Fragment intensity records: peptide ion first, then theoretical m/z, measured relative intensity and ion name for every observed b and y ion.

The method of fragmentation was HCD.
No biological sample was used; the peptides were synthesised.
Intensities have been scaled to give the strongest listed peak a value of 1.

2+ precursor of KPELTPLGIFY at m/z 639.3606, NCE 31
182.081 [0.30] <y(1)>
226.155 [0.03] <b(2)>
329.150 [0.89] <y(2)>
333.695 [0.03] <b(6)++>
355.198 [0.02] <b(3)>
418.747 [0.07] <b(8)++>
468.282 [0.05] <b(4)>
475.289 [0.05] <b(9)++>
548.824 [0.03] <b(10)++>
569.329 [0.12] <b(5)>
709.392 [0.04] <y(6)>
779.466 [0.07] <b(7)>
836.488 [0.57] <b(8)>
949.572 [1.00] <b(9)>
1096.640 [0.12] <b(10)>

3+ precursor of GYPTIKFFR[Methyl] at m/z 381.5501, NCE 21
221.092 [0.06] <b(2)>
336.203 [0.01] <y(2)>
362.729 [0.02] <y(5)++>
413.253 [0.07] <y(6)++>
461.779 [1.00] <y(7)++>
483.271 [0.05] <y(3)>
611.366 [0.05] <y(4)>
724.450 [0.05] <y(5)>
825.498 [0.02] <y(6)>

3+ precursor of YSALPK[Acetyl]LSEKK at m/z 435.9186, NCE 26
147.113 [0.05] <y(1)>
251.103 [0.08] <b(2)>
275.208 [0.08] <y(2)>
322.140 [0.03] <b(3)>
435.224 [0.04] <b(4)>
436.266 [1.00] <y(7)++>
491.282 [0.09] <y(4)>
492.808 [0.21] <y(8)++>
528.327 [0.17] <y(9)++>
571.843 [0.36] <y(10)++>
604.366 [0.09] <y(5)>
702.382 [0.01] <b(6)>
774.472 [0.03] <y(6)>
871.525 [0.51] <y(7)>
984.609 [0.02] <y(8)>

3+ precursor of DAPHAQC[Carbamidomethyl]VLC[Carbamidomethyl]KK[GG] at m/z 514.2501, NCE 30
187.071 [0.29] <b(2)>
261.156 [0.16] <y(1)>
284.124 [0.02] <b(3)>
310.643 [0.07] <b(6)++>
331.686 [0.06] <y(4)++>
389.251 [0.25] <y(2)>
390.658 [0.40] <b(7)++>
421.183 [0.09] <b(4)>
440.193 [0.08] <b(8)++>
549.281 [0.73] <y(3)>
620.279 [0.33] <b(6)>
629.313 [0.10] <y(9)++>
662.365 [1.00] <y(4)>
677.840 [0.49] <y(10)++>
761.434 [0.11] <y(5)>
780.309 [0.68] <b(7)>
879.378 [0.25] <b(8)>
921.464 [0.05] <y(6)>
992.462 [0.08] <b(9)>
1120.560 [0.05] <y(8)>

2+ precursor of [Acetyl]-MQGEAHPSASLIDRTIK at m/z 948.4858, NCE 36
147.113 [0.08] <y(1)>
302.117 [0.36] <b(2)>
359.138 [0.35] <b(3)>
488.181 [0.39] <b(4)>
517.346 [0.24] <y(4)>
559.218 [0.11] <b(5)>
600.851 [0.04] <y(11)++>
632.373 [0.05] <y(5)>
669.380 [0.02] <y(12)++>
696.277 [0.19] <b(6)>
704.899 [0.02] <y(13)++>
745.457 [0.03] <y(6)>
768.367 [0.03] <b(14)++>
797.931 [0.02] <y(15)++>
818.891 [0.03] <b(15)++>
858.541 [0.03] <y(7)>
875.433 [0.02] <b(16)++>
945.573 [0.06] <y(8)>
1016.610 [0.05] <y(9)>
1103.642 [0.12] <y(10)>
1200.695 [1.00] <y(11)>
1337.754 [0.09] <y(12)>
1408.791 [0.05] <y(13)>
1594.855 [0.02] <y(15)>

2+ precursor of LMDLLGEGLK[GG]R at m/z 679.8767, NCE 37
175.119 [0.13] <y(1)>
245.132 [0.12] <b(2)>
360.159 [0.68] <b(3)>
417.257 [0.04] <y(2)>
473.243 [0.07] <b(4)>
530.341 [0.01] <y(3)>
587.362 [0.26] <y(4)>
716.405 [0.13] <y(5)>
773.426 [1.00] <y(6)>
886.510 [0.48] <y(7)>
999.595 [0.17] <y(8)>
1114.621 [0.31] <y(9)>
1245.662 [0.04] <y(10)>

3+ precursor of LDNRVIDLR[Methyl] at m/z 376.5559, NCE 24
189.135 [0.02] <y(1)>
229.118 [0.04] <b(2)>
250.135 [0.02] <b(4)++>
299.669 [0.01] <b(5)++>
302.219 [0.51] <y(2)>
393.253 [0.01] <y(6)++>
417.246 [0.12] <y(3)>
450.275 [0.45] <y(7)++>
499.262 [0.07] <b(4)>
507.788 [1.00] <y(8)++>
530.330 [0.05] <y(4)>
598.331 [0.19] <b(5)>
629.398 [0.01] <y(5)>

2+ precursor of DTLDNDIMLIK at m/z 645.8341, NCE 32
147.113 [0.36] <y(1)>
217.082 [0.52] <b(2)>
260.197 [0.28] <y(2)>
330.166 [0.04] <b(3)>
373.281 [0.27] <y(3)>
445.193 [0.06] <b(4)>
504.321 [0.30] <y(4)>
537.797 [0.04] <y(9)++>
617.405 [0.22] <y(5)>
674.263 [0.04] <b(6)>
732.432 [0.17] <y(6)>
846.475 [0.45] <y(7)>
918.387 [0.01] <b(8)>
961.502 [1.00] <y(8)>
1031.471 [0.01] <b(9)>
1074.586 [0.41] <y(9)>

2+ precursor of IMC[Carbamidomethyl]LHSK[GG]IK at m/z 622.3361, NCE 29
147.113 [0.22] <y(1)>
245.132 [0.19] <b(2)>
260.197 [0.08] <y(2)>
363.716 [0.13] <y(5)++>
405.162 [0.48] <b(3)>
500.274 [0.88] <y(7)++>
502.335 [0.12] <y(3)>
549.283 [0.04] <b(8)++>
565.794 [1.00] <y(8)++>
589.367 [0.58] <y(4)>
655.305 [0.13] <b(5)>
726.426 [0.86] <y(5)>
742.337 [0.06] <b(6)>
839.510 [0.43] <y(6)>
984.475 [0.17] <b(7)>
999.540 [0.89] <y(7)>
1097.559 [0.14] <b(8)>
1130.581 [0.17] <y(8)>

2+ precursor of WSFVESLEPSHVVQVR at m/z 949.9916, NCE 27
175.119 [0.06] <y(1)>
274.119 [0.05] <b(2)>
274.187 [0.03] <y(2)>
402.246 [0.08] <y(3)>
421.187 [0.12] <b(3)>
461.267 [0.01] <y(8)++>
501.314 [0.10] <y(4)>
520.255 [0.06] <b(4)>
600.383 [0.06] <y(5)>
625.846 [0.04] <y(11)++>
649.298 [0.07] <b(5)>
650.304 [0.02] <b(11)++>
690.367 [0.06] <y(12)++>
736.330 [0.03] <b(6)>
737.442 [0.03] <y(6)>
739.902 [0.09] <y(13)++>
813.436 [0.14] <y(14)++>
824.474 [0.03] <y(7)>
849.414 [0.04] <b(7)>
856.952 [0.06] <y(15)++>
921.526 [1.00] <y(8)>
978.457 [0.08] <b(8)>
1050.569 [0.34] <y(9)>
1163.653 [0.13] <y(10)>
1250.685 [0.25] <y(11)>
1299.600 [0.02] <b(11)>
1379.728 [0.21] <y(12)>
1398.669 [0.03] <b(12)>
1478.796 [0.06] <y(13)>
1497.737 [0.02] <b(13)>
1625.865 [0.02] <y(14)>
1724.864 [0.02] <b(15)>

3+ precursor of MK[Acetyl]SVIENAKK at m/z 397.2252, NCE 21
147.113 [0.09] <y(1)>
230.648 [0.10] <y(4)++>
275.208 [0.07] <y(2)>
295.169 [0.10] <y(5)++>
301.173 [0.02] <b(5)++>
302.153 [0.37] <b(2)>
346.245 [0.12] <y(3)>
351.711 [0.18] <y(6)++>
365.694 [0.03] <b(6)++>
389.185 [0.12] <b(3)>
401.245 [0.08] <y(7)++>
444.761 [1.00] <y(8)++>
460.288 [0.53] <y(4)>
488.254 [0.74] <b(4)>
522.281 [0.02] <b(9)++>
529.814 [0.83] <y(9)++>
589.330 [0.71] <y(5)>
601.338 [0.23] <b(5)>
702.414 [0.33] <y(6)>
730.380 [0.04] <b(6)>
801.483 [0.05] <y(7)>
888.515 [0.02] <y(8)>
915.460 [0.02] <b(8)>